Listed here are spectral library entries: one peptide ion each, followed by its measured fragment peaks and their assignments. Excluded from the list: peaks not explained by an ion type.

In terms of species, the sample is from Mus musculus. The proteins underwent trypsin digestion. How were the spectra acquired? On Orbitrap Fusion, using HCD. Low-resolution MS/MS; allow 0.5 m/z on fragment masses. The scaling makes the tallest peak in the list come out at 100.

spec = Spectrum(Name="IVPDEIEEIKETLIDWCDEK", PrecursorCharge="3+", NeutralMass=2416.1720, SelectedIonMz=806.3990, msms=[(129.1, 13, "y1-18"), (159.1, 6, "immonium W"), (185.1, 38, "a2"), (213.2, 24, "b2"), (276.2, 11, "y2"), (391.2, 5, "y3"), (494.3, 4, "y4"), (680.3, 7, "y5"), (735.9, 49, "y18^3"), (795.4, 11, "y6"), (876.2, 12, "y14^2"), (908.4, 9, "y7"), (932.7, 11, "y15^2"), (996.8, 9, "y16^2"), (1054.7, 13, "y17^2"), (1094.3, 10, "y18-18^2"), (1103.3, 100, "y18^2"), (1122.5, 6, "y9"), (1251.5, 5, "y10"), (1252.6, 5, "y10 13C"), (1379.6, 4, "y11")])
ID confidence: confident, 99%

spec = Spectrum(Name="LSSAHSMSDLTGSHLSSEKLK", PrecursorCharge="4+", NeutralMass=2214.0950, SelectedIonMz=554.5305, msms=[(129.1, 9, "y1-18"), (147.1, 7, "y1"), (173.2, 13, "a2"), (183.1, 3, "b2-18"), (201.1, 13, "b2"), (496.3, 3, "b5"), (543.3, 9, "y10^2"), (550.0, 15, "p-18^4"), (594.0, 26, "y11^2"), (619.7, 14, "y17^3"), (666.5, 11, "y19-18^3"), (672.4, 48, "y19^3"), (695.6, 28, "y20-18^3"), (701.4, 100, "y20^3"), (708.0, 7, "y13^2"), (751.6, 16, "y14^2"), (804.5, 7, "y7"), (805.4, 4, "y7 13C"), (817.2, 5, "y15^2"), (860.7, 12, "y16^2"), (916.4, 6, "b9"), (917.3, 4, "b9 13C"), (929.2, 3, "y17^2"), (978.7, 3, "b19^2"), (1029.5, 2, "b10")])
ID confidence: confident, 99%